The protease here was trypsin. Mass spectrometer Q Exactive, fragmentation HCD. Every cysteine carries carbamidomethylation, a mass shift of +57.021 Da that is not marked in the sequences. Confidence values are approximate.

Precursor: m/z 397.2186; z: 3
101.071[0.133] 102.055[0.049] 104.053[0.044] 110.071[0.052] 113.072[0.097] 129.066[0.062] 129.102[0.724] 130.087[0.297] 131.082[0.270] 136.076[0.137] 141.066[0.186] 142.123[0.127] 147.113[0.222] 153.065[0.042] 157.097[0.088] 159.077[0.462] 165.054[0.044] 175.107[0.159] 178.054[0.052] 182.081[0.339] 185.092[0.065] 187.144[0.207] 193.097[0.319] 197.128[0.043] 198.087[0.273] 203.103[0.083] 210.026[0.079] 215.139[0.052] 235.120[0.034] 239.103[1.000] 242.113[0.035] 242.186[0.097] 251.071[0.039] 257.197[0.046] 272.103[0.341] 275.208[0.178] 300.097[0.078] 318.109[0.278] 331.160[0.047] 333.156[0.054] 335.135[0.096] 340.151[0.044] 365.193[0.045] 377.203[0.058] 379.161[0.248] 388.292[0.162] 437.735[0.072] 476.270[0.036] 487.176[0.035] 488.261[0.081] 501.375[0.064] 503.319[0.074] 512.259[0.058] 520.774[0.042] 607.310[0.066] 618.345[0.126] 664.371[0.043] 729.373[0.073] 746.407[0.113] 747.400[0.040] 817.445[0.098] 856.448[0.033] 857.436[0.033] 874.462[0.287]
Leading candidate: ITTGAQDDLKK
Estimated confidence: 0.99
Close rivals: none
Elemental formula: C50H88N14O19; Theoretical neutral mass: 1188.6350 Da; Precursor neutral mass: 1188.634 Da; Stretches of unproven order: I1-T2
Fragment ions:
  129.102 y1-H2O
  130.087 y1-NH3
  874.462 y8
  147.113 y1
  187.144 a2
  275.208 y2
  388.292 y3
  101.071 imm. Q
  618.345 y5
  746.407 y6
  817.445 y7
  488.261 y9++
  503.319 y4
  729.373 y6-NH3
  437.735 y8++
  215.139 b2
  331.160 TTGA internal
  257.197 y2-H2O
  365.193 y6-NH3++
  197.128 b2-H2O
  856.448 y8-H2O
  857.436 y8-NH3